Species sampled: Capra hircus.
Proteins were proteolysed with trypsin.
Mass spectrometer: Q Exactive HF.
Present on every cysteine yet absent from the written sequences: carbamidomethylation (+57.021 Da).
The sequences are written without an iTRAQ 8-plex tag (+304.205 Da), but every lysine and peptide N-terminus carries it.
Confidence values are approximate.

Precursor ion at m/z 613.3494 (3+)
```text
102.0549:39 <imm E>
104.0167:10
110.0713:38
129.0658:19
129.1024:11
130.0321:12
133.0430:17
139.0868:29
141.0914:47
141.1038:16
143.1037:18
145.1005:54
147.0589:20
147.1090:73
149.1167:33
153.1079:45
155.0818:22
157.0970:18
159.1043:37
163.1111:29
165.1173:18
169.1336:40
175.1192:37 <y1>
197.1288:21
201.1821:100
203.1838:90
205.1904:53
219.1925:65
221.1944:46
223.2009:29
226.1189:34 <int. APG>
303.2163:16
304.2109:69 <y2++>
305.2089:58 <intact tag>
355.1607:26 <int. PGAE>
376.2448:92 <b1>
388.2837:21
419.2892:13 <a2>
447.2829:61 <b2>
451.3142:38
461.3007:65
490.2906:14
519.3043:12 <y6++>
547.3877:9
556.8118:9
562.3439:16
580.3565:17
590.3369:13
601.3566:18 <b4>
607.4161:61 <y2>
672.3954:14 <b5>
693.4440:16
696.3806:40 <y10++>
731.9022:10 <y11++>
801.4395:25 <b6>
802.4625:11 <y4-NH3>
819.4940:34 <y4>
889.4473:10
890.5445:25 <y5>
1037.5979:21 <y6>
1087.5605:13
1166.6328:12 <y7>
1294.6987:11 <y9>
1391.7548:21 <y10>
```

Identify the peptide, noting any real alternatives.
AAPGAEFAPN(deam)KR
ID confidence: 0.99

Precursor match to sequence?
Theoretical m/z = 613.3509, thus error = -2.4 ppm.

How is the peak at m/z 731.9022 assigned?
The peak at m/z 731.9022 comes from y11++, that is, the last 11 residues (APGAEFAPNKR), charge 2+.